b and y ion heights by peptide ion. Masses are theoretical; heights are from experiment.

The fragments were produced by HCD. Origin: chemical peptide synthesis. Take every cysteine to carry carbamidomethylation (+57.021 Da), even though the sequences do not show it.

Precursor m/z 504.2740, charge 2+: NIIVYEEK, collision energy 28
147.1128 5 y1
228.1343 39 b2
276.1554 9 y2
341.2183 11 b3
390.7105 1 y6²⁺
405.1980 9 y3
440.2867 1 b4
568.2613 27 y4
667.3297 42 y5
732.3926 2 b6
780.4138 100 y6
893.4979 1 y7

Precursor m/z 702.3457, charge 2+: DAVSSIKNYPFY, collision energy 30
182.0812 53 y1
187.0713 100 b2
286.1397 53 b3
329.1496 26 y2
373.1718 16 b4
426.2024 74 y3
460.2038 4 b5
489.7482 9 b9²⁺
538.2745 6 b10²⁺
573.2878 8 b6
589.2657 18 y4
611.8088 2 b11²⁺
701.3828 5 b7
815.4258 32 b8
831.4036 36 y6
944.4876 17 y7
978.4891 71 b9
1031.5197 16 y8
1118.5516 47 y9
1217.6201 3 y10
1222.6102 6 b11

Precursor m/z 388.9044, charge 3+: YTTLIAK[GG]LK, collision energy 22
147.1128 8 y1
251.6710 2 y3²⁺
260.1969 19 y2
265.1183 13 b2
287.1896 11 y4²⁺
343.7316 6 y5²⁺
366.1660 12 b3
400.2737 3 y6²⁺
450.7975 4 y7²⁺
479.2500 25 b4
501.3213 4 y8²⁺
502.3347 40 y3
573.3719 100 y4
592.3341 8 b5
663.3712 1 b6
686.4559 31 y5
799.5400 7 y6

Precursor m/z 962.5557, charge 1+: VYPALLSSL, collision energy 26
263.1390 5 b2
306.1660 2 y3
360.1918 4 b3
419.2500 3 y4
431.2289 14 b4
532.3341 8 y5
544.3130 43 b5
657.3970 59 b6
700.4240 100 y7
744.4291 17 b7
831.4611 8 b8
863.4873 4 y8

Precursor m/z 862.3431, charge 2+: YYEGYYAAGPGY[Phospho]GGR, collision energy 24
175.1190 1 y1
232.1404 1 y2
289.1619 9 y3
327.1339 22 b2
456.1765 13 b3
513.1980 15 b4
524.7160 1 y10²⁺
532.1915 3 y4
589.2130 2 y5
606.2477 1 y11²⁺
634.7584 3 y12²⁺
676.2613 19 b5
686.2657 44 y6
699.2797 22 y13²⁺
743.2872 100 y7
780.8114 7 y14²⁺
814.3243 69 y8
839.3246 14 b6
885.3615 70 y9
910.3618 17 b7
981.3989 22 b8
1038.4203 10 b9
1048.4248 68 y10
1192.4945 1 b11
1211.4882 13 y11
1268.5095 30 y12
1397.5521 12 y13
1435.5242 4 b12

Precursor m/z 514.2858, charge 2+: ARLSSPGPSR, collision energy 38
175.1190 57 y1
228.1455 27 b2
257.1426 4 y5²⁺
262.1510 4 y2
335.1876 6 b7²⁺
341.2296 3 b3
359.2037 9 y3
383.7140 4 b8²⁺
416.2252 10 y4
427.2299 3 b9²⁺
428.2616 6 b4
478.7672 10 y9²⁺
513.2780 71 y5
515.2936 44 b5
600.3100 35 y6
669.3679 85 b7
687.3420 79 y7
800.4261 100 y8
853.4526 23 b9